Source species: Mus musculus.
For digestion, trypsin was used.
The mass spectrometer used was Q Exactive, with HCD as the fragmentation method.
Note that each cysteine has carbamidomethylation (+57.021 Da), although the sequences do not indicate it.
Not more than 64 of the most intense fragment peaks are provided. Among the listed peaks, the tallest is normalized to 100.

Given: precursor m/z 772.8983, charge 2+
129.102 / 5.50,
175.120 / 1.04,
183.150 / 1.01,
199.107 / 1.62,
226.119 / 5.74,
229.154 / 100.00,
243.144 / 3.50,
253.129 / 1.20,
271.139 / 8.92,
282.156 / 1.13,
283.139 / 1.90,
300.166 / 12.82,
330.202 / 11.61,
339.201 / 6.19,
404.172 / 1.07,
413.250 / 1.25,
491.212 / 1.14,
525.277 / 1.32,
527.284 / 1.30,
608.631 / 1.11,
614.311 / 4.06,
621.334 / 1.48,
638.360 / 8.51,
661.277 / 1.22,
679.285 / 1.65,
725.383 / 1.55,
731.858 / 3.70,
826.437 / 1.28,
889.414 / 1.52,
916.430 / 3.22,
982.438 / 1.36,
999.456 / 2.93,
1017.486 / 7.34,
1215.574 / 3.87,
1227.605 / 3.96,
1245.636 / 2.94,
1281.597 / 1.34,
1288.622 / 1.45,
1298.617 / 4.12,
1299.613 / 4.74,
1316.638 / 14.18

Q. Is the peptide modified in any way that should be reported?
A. Yes. Mods: a diglycine remnant of ubiquitin on K2.

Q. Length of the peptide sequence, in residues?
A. 14 amino acid residues.

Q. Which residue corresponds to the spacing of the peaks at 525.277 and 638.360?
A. The residue mass of leucine or isoleucine (L/I) is 113.084, which matches the gap of 113.083.

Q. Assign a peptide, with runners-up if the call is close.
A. GK[+114.0429]PQISTSSSQTPL - 99%

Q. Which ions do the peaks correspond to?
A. 229.154 = y(2), 1316.638 = b(12), 300.166 = b(2), 330.202 = y(3), 638.360 = b(5), 339.201 = int PQI, 226.119 = int PQ, 1299.613 = b(12)-NH3, 1298.617 = b(12)-H2O, 614.311 = y(6)-H2O, 1227.605 = y(12)-H2O, 1245.636 = y(12), 283.139 = b(2)-NH3, 199.107 = int TP, 725.383 = b(6), 889.414 = y(9)-H2O, 621.334 = b(5)-NH3, 525.277 = b(4), 527.284 = y(5)-H2O, 826.437 = b(7), 282.156 = b(2)-H2O

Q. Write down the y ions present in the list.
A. y2, y3 and y12.

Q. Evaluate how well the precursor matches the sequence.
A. Error in ppm: -1.4 (calculated m/z 772.8994).

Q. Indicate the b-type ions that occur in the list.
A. b2, b4, b5, b6, b7 and b12.

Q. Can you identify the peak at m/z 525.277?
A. The peak at m/z 525.277 is the ion b(4), which here means the first 4 residues (GKPQ), charge 1+.